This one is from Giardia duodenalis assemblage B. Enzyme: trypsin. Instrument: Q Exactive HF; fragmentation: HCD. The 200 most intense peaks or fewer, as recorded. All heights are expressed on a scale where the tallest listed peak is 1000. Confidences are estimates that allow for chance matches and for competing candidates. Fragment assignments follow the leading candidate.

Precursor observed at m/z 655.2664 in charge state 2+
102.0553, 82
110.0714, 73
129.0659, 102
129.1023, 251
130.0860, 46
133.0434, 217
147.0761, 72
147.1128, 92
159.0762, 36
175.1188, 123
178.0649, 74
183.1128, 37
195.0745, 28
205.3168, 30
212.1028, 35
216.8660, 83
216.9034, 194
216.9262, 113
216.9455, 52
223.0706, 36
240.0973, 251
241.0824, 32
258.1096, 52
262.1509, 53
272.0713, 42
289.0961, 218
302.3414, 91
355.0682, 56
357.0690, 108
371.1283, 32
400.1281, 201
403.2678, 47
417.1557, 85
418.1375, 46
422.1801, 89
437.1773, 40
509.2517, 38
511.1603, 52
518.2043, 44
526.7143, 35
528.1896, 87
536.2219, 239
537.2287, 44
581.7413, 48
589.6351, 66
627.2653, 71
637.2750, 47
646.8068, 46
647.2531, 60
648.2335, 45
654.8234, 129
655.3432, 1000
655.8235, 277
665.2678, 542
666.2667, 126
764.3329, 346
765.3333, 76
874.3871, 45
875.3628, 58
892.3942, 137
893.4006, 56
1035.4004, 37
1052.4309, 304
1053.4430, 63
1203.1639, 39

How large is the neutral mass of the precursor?
1308.518 Da, i.e. (m/z − 1.00728) × 2.

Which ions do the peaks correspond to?
102.0553 a1
133.0434 imm C(cam)
175.1188 y1
240.0973 b2-18
241.0824 b2-17
258.1096 b2
262.1509 y2
289.0961 internal QC(cam)
400.1281 b3-18
417.1557 internal QC(cam)Q
418.1375 b3
422.1801 y3
518.2043 y4-18
526.7143 y8^2
528.1896 b4-18
536.2219 y4
537.2287 y4 isotope
581.7413 y9-18^2
627.2653 b5-18
647.2531 y5-18
648.2335 y5-17
665.2678 y5
666.2667 y5 isotope
764.3329 y6
765.3333 y6 isotope
874.3871 y7-18
875.3628 y7-17
892.3942 y7
893.4006 y7 isotope
1035.4004 y8-17
1052.4309 y8
1053.4430 y8 isotope

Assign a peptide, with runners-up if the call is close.
#1 EQC(cam)QVENC(cam)SR - high